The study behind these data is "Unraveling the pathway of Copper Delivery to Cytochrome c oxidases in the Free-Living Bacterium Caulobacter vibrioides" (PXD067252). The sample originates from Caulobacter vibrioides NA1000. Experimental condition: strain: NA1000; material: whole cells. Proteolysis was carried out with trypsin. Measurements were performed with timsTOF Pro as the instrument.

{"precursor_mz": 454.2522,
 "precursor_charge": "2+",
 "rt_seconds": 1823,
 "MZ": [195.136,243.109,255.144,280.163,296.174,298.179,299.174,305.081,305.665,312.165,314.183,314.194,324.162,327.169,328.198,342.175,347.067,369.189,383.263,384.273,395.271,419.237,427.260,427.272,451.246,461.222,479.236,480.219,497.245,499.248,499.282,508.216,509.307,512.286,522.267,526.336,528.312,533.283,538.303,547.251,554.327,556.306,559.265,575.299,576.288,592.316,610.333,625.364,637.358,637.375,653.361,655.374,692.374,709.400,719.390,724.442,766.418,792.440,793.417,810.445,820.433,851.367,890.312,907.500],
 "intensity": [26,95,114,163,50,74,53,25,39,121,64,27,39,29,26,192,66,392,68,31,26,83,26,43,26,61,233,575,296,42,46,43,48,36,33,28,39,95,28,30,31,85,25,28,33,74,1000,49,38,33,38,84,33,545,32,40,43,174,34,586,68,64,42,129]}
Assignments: {"y2 +VH": 255.144, "y3 +G": 312.165, "y4 +G": 369.189, "y5 +Q": 497.245, "y6 +I": 610.333, "y6++": 305.665, "y7 +V": 709.400, "y8 +T": 810.445, "b3 +PTV": 298.179, "b7": 653.361, "y5-NH3": 480.219, "y7-NH3": 692.374, "y8-H2O": 792.440, "y8-NH3": 793.417, "b3-H2O": 280.163, "a7": 625.364, "prec": 907.500, "QGG internal": 243.109, "QGGV internal": 342.175}
Potential peptides: {"PTVIQGGVH": 0.99}
Modifications: none | Monoisotopic mass: 906.4923 Da | Mass error: -2.7 ppm | Cleavages seen: 7 of 8 | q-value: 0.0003 | Protein: Phosphoribosylaminoimidazole-succinocarboxamide synthase 1 (purC1, Q9A5F9) | Location: 244-252 | Organism: Caulobacter vibrioides | Measured neutral mass: 906.490 Da | Termini: one end was not made by the enzyme | Residues the ladder does not order: V8-H9